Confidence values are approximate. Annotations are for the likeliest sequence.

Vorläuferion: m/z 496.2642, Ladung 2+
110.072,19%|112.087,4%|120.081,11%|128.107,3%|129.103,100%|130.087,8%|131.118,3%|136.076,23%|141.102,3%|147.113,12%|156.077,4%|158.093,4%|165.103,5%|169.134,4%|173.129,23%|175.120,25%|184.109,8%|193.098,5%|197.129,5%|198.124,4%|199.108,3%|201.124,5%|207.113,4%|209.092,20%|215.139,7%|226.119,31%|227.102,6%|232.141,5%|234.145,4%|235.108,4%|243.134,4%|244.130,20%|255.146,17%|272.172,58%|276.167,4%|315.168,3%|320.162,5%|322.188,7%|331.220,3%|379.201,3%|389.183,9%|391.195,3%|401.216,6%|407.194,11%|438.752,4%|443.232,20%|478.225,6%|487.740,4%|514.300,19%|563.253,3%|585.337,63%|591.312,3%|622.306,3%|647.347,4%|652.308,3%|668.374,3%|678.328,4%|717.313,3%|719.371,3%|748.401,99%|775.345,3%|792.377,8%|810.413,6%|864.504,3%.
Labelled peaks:
- 175.120: y1
- 272.172: y2
- 401.216: y3
- 514.300: y4
- 585.337: y5
- 748.401: y6
- 438.752: y7^2+
- 244.130: b2
- 407.194: b3
- 591.312: b5
- 158.093: y1-NH3
- 255.146: y2-NH3
- 226.119: b2-H2O
- 227.102: b2-NH3
- 389.183: b3-H2O
- 379.201: a3
- 207.113: YA-CO internal
- 215.139: LE-CO internal
- 235.108: YA internal
- 243.134: LE internal
- 112.087: Imm-R-NH3
- 136.076: Imm-Y
Possible peptides:
1. DKYALEPR: very high
Mods: none
Theoretical neutral mass: 990.5134 Da
Precursor mass error: +0.4 ppm
Bonds covered: 7 of 7
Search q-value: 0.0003
Source protein: Trifunctional enzyme subunit alpha, mitochondrial (692820, Q2F686)
Protein positions: 656-663
Taxon: Bombyx mori

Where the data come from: Species: Bombyx mori. Sample conditions: material: whole animal; time: pupa, day 3 post-pupation; stage: pupa. Enzymatic digestion was performed using trypsin. MS2 spectra: HCD, acquired on Orbitrap Exploris 480.